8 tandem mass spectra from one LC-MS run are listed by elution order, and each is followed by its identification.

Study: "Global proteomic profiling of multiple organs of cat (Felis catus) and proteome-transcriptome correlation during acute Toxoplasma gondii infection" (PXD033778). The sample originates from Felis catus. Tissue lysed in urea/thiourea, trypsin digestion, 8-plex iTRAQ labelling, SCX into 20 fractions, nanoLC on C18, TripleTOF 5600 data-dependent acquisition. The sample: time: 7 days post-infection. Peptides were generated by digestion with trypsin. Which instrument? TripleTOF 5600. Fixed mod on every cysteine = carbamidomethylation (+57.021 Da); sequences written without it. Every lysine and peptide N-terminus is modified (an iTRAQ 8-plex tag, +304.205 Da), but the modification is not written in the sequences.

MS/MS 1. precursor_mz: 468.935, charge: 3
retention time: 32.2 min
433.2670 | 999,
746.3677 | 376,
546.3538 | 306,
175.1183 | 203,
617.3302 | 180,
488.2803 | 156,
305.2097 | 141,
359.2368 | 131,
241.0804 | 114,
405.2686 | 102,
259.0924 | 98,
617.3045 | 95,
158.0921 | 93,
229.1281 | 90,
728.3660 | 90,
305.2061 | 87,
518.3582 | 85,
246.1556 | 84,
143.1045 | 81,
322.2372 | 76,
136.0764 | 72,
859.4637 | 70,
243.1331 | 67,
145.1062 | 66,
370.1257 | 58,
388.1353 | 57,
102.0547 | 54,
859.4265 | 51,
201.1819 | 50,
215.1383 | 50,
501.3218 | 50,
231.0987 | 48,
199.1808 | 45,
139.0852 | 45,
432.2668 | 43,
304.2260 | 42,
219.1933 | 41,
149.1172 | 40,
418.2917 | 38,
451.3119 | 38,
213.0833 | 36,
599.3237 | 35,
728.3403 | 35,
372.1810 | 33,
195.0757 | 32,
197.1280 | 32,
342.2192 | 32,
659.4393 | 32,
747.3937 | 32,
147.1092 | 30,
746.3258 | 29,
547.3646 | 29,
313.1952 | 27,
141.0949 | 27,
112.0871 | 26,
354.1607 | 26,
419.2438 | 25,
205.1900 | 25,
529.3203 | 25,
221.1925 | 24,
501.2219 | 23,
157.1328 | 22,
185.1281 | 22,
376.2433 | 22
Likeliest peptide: QLLEEELAR, 99%
PTMs: only the fixed ones
Chemical formula: C54[13C]7H105N16[15N]O20
Calculated monoisotopic mass: 1403.7927 Da
Intensity explained: 72%
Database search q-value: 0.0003
Organism: Felis catus
Order not fixed by the main ion series: none
Interpreted peaks: 102.0547 E immonium; 112.0871 R-NH3 immonium; 157.1328 LA-CO internal; 158.0921 y1-NH3+; 175.1183 y1+; 185.1281 LA internal; 215.1383 LE-CO internal; 229.1281 y2-NH3+; 231.0987 EE-CO internal; 241.0804 EE-H2O internal; 243.1331 LE internal; 246.1556 y2+; 259.0924 EE internal; 305.2097 intact tag; 342.2192 y3-NH3+; 359.2368 y3+; 370.1257 EEE-H2O internal; 388.1353 EEE internal; 405.2686 a1+; 433.2670 b1+; 488.2803 y4+; 501.2219 LEEE internal; 518.3582 a2+; 529.3203 b2-NH3+; 546.3538 b2+; 617.3302 y5+; 659.4393 b3+; 728.3660 y6-H2O+; 746.3677 y6+; 859.4637 y7+

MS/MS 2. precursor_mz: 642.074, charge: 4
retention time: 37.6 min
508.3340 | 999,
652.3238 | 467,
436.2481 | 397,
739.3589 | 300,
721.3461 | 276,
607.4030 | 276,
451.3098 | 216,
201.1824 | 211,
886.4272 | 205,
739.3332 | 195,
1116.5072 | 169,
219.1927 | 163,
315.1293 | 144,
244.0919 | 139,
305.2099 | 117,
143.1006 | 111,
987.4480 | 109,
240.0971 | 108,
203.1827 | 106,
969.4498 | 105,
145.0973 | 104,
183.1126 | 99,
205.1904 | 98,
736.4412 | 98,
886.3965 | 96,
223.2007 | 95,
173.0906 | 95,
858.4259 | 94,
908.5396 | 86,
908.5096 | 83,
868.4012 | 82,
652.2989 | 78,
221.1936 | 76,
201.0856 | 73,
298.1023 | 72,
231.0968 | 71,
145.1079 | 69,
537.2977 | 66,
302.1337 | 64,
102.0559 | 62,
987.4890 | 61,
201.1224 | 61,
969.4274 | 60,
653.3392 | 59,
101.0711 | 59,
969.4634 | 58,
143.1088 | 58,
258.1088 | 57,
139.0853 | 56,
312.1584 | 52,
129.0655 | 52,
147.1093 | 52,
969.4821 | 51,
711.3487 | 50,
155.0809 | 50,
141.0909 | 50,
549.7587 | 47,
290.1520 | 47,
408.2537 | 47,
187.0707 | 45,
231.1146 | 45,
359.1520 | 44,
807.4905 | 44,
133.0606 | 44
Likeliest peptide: MTDSFTEQADQVTAEVGK, 99%
PTMs: only the fixed ones
Chemical formula: C95[13C]14H177N27[15N]2O39S
Calculated monoisotopic mass: 2564.2890 Da
Intensity explained: 69%
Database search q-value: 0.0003
Organism: Felis catus
Order not fixed by the main ion series: Q8-V12
Interpreted peaks: 101.0711 Q immonium; 102.0559 E immonium; 145.0973 TA-CO internal; 155.0809 TA-H2O internal; 173.0906 TA internal; 183.1126 VT-H2O internal; 187.0707 AD internal; 201.0856 AE internal; 201.1224 VT internal; 231.0968 TE internal; 240.0971 EQ-H2O internal; 244.0919 DQ internal; 258.1088 EQ internal; 302.1337 TAE internal; 305.2099 intact tag; 315.1293 QAD internal; 359.1520 TEQ internal; 408.2537 a1+; 436.2481 b1+; 451.3098 y1+; 508.3340 y2+; 537.2977 b2+; 607.4030 y3+; 652.3238 b3+; 721.3461 b4-H2O+; 736.4412 y4+; 739.3589 b4+; 807.4905 y5+; 858.4259 a5+; 868.4012 b5-H2O+; 886.4272 b5+; 908.5396 y6+; 969.4634 b6-H2O+; 987.4890 b6+; 1116.5072 b7+

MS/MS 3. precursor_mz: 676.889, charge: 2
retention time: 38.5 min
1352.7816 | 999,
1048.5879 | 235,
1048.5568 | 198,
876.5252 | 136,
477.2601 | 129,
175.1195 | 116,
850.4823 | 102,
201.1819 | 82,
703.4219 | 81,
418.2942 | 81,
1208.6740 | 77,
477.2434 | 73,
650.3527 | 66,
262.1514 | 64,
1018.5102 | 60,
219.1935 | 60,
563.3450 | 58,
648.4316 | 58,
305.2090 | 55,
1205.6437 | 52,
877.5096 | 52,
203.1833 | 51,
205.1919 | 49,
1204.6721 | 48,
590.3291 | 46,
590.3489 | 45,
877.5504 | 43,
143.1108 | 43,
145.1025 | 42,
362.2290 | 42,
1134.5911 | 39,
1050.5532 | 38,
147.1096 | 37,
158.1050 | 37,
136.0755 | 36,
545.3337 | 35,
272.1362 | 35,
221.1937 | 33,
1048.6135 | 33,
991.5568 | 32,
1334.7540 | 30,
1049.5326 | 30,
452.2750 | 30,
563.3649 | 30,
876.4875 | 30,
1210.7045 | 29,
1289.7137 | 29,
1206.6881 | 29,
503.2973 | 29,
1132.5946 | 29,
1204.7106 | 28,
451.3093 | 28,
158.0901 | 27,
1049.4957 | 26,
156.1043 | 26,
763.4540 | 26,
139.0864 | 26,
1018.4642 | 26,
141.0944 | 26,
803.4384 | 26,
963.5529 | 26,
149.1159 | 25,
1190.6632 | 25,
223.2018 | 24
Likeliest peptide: GDLLFLTNR, 99%
PTMs: only the fixed ones
Chemical formula: C54[13C]7H101N16[15N]O17
Calculated monoisotopic mass: 1351.7767 Da
Intensity explained: 44%
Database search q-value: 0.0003
Organism: Felis catus
Order not fixed by the main ion series: L6-N8
Interpreted peaks: 158.0901 y1-NH3+; 175.1195 y1+; 272.1362 y2-NH3+; 362.2290 b1+; 477.2601 b2+; 503.2973 y4+; 590.3489 b3+; 650.3527 y5+; 703.4219 b4+; 763.4540 y6+; 850.4823 b5+; 876.5252 y7+; 991.5568 y8+; 1352.7816 precursor+

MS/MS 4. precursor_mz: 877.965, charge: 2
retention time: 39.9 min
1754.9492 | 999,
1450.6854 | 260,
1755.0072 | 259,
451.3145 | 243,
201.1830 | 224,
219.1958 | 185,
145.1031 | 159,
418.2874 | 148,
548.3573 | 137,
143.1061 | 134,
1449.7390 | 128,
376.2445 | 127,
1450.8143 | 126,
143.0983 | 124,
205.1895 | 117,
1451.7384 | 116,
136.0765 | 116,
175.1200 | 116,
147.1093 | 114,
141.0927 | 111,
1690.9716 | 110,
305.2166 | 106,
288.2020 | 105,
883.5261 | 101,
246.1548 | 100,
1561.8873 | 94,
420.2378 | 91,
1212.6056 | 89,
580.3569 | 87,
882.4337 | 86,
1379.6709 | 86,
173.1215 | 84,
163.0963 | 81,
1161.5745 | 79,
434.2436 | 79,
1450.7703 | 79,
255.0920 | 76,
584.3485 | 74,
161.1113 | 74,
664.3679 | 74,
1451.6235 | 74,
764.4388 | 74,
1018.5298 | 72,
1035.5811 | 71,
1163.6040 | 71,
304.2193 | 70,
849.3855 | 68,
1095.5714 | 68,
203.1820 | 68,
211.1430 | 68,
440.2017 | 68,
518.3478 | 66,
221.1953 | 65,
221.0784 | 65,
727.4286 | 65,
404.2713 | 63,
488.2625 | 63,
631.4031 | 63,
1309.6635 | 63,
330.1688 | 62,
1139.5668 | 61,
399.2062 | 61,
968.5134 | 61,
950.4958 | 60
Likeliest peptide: AAFTAFEEAQLPR, 90%
PTMs: only the fixed ones
Chemical formula: C73[13C]7H123N20[15N]O23
Calculated monoisotopic mass: 1753.9306 Da
Intensity explained: 7%
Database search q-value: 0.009
Organism: Felis catus
Order not fixed by the main ion series: A2-F3, T4-E8, A9-P12
Interpreted peaks: 175.1200 y1+; 376.2445 b1+; 584.3485 y5+; 1161.5745 y10+; 1379.6709 y12+

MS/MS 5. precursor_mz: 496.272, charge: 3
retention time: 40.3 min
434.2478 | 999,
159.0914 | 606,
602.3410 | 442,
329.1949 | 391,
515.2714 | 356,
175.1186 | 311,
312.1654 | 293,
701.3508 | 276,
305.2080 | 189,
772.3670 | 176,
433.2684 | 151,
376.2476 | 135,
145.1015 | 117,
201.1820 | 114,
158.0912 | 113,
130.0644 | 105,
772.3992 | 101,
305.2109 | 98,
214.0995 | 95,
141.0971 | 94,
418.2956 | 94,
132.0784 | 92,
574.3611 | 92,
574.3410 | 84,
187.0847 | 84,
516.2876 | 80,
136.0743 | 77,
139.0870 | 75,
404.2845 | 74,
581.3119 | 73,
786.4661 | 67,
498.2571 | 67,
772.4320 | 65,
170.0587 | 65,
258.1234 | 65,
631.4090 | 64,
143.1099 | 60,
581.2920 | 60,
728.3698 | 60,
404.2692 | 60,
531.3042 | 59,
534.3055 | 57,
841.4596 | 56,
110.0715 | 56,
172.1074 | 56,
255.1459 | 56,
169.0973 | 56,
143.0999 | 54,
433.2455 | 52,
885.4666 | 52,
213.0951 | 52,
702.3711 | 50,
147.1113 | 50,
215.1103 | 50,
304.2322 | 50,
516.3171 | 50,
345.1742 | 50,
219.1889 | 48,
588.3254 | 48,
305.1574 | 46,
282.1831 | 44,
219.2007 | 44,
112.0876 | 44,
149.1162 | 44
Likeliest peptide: EPAIAWWPGR, 99%
PTMs: only the fixed ones
Chemical formula: C64[13C]7H103N18[15N]O16
Calculated monoisotopic mass: 1485.8035 Da
Intensity explained: 57%
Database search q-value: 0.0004
Organism: Felis catus
Order not fixed by the main ion series: P8-G9
Interpreted peaks: 112.0876 R-NH3 immonium; 158.0912 y1-NH3+; 159.0914 W immonium; 169.0973 PA internal; 175.1186 y1+; 215.1103 y2-NH3+; 258.1234 AW internal; 282.1831 PAI internal; 305.2109 intact tag; 312.1654 y3-NH3+; 329.1949 y3+; 434.2478 b1+; 515.2714 y4+; 531.3042 b2+; 574.3410 a3+; 602.3410 b3+; 701.3508 y5+; 772.3992 y6+; 786.4661 b5+; 885.4666 y7+

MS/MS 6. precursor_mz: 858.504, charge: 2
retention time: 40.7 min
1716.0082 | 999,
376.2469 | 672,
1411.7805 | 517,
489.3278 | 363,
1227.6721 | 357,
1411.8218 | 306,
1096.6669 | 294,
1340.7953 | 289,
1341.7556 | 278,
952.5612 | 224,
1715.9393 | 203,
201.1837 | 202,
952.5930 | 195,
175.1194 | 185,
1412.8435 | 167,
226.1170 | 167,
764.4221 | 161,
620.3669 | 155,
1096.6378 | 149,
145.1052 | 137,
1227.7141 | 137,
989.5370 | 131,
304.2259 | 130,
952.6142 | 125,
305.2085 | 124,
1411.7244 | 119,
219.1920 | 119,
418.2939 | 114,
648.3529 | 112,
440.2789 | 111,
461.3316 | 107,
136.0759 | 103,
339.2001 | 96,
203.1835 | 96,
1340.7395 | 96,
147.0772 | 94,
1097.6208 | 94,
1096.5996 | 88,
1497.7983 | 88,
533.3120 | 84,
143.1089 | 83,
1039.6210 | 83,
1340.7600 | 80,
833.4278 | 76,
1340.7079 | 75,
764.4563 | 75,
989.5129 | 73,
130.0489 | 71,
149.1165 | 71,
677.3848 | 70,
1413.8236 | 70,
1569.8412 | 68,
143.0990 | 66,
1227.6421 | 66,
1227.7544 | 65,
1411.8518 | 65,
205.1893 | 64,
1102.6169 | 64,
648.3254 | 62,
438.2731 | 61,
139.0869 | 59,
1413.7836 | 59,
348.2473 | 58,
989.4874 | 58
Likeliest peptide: ALMGSPQLVAAVVR, 99%
PTMs: only the fixed ones
Chemical formula: C69[13C]7H134N21[15N]O20S
Calculated monoisotopic mass: 1715.0071 Da
Intensity explained: 41%
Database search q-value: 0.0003
Organism: Felis catus
Order not fixed by the main ion series: P6-Q7, V9-V13
Interpreted peaks: 175.1194 y1+; 305.2085 intact tag; 339.2001 PQL internal; 348.2473 a1+; 376.2469 b1+; 461.3316 a2+; 489.3278 b2+; 620.3669 b3+; 677.3848 b4+; 764.4221 b5+; 952.5930 y9+; 989.5370 b7+; 1039.6210 y10+; 1096.6378 y11+; 1102.6169 b8+; 1227.6721 y12+; 1340.7600 y13+; 1716.0082 precursor+

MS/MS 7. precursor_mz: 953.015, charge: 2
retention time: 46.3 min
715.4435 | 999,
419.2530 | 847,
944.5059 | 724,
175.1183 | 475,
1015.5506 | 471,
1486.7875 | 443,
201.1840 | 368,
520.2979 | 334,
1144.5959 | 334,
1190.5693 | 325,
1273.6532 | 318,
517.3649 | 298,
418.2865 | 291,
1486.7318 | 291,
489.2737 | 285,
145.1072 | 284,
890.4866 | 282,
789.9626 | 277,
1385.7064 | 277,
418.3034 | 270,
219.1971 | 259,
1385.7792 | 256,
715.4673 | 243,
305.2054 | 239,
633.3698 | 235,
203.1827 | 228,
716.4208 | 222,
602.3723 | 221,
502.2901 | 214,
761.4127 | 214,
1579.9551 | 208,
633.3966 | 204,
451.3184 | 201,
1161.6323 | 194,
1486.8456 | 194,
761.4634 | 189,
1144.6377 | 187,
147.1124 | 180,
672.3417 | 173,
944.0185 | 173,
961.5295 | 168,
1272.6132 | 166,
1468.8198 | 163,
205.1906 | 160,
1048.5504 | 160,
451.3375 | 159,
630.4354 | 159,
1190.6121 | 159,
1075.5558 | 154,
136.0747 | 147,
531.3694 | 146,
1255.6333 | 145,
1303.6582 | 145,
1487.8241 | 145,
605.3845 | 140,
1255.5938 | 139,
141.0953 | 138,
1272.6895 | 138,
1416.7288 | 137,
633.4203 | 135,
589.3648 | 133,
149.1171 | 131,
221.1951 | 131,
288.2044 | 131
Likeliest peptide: NTLQEANDILSNLR, 99%
PTMs: only the fixed ones
Chemical formula: C73[13C]7H137N24[15N]O28
Calculated monoisotopic mass: 1904.0270 Da
Intensity explained: 44%
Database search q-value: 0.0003
Organism: Felis catus
Order not fixed by the main ion series: S11-N12
Interpreted peaks: 175.1183 y1+; 288.2044 y2+; 419.2530 b1+; 489.2737 y4+; 502.2901 b2-H2O+; 520.2979 b2+; 602.3723 y5+; 605.3845 a3+; 633.3966 b3+; 715.4435 y6+; 890.4866 b5+; 944.0185 precursor-H2O++; 944.5059 y8+; 961.5295 b6+; 1015.5506 y9+; 1075.5558 b7+; 1144.5959 y10+; 1190.6121 b8+; 1255.6333 y11-NH3+; 1303.6582 b9+; 1486.7875 y13+

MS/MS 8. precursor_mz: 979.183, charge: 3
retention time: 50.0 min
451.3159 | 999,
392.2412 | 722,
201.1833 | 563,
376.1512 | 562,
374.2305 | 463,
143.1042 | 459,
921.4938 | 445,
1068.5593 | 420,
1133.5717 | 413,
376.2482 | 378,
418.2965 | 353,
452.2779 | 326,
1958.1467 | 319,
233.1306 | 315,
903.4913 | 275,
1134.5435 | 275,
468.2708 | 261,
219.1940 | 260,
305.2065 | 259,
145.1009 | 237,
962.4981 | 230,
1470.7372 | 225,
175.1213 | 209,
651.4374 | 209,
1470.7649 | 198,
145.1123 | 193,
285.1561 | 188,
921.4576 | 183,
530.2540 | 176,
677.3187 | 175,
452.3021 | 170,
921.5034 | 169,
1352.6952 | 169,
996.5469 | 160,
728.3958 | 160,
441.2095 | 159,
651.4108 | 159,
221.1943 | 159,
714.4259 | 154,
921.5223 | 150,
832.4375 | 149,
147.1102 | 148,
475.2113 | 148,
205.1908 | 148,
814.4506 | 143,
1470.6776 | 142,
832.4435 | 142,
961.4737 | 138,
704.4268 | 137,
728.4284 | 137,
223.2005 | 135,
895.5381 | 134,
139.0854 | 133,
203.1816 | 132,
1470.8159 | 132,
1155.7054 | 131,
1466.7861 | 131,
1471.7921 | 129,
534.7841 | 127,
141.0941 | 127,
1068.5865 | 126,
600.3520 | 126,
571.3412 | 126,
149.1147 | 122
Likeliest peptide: SPPYTAFLGNLPYDVTEDSIK, 90%
PTMs: only the fixed ones
Chemical formula: C121[13C]14H207N29[15N]2O41
Calculated monoisotopic mass: 2934.5476 Da
Intensity explained: 30%
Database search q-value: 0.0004
Organism: Felis catus
Order not fixed by the main ion series: P2-A6, L8-N10, P12-V15, T16-D18, S19-I20
Interpreted peaks: 285.1561 LGN internal; 376.1512 PYD internal; 392.2412 b1+; 451.3159 y1+; 651.4374 y3+; 832.4435 b5-H2O+; 903.4913 b6-H2O+; 921.4938 b6+; 996.5469 y6+; 1068.5593 b7+; 1352.6952 b10+; 1470.7649 y10+